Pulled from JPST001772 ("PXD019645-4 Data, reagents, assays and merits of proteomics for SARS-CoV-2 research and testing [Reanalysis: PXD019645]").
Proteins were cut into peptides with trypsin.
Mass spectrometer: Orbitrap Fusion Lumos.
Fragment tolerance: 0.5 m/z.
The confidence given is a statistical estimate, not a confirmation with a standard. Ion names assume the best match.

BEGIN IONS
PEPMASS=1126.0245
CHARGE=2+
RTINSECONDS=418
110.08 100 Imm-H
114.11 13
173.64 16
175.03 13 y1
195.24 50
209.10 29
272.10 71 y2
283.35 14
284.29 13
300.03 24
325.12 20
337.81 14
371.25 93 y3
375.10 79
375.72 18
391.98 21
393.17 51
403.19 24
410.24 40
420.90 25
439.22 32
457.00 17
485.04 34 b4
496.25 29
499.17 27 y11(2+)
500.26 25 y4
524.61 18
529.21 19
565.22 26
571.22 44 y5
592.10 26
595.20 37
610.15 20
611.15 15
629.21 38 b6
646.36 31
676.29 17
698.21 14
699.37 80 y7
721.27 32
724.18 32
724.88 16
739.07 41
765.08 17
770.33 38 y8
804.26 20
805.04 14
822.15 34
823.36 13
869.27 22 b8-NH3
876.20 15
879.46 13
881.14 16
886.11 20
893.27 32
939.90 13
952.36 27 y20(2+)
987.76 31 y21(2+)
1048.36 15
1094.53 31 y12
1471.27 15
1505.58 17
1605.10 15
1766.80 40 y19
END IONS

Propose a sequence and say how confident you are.
EM[+15.9949]AHGSQEAEAPGAVAGAAEVPR
Chance of being right: 0.99
Lower-ranked matches: none

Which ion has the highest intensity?
Identity of m/z 110.08: Imm-H - the immonium ion of histidine.

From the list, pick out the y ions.
y1, y2, y3, y4, y5, y7, y8, y11, y12, y19, y20 and y21.

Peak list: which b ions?
b4 and b6.

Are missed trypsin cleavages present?
Zero.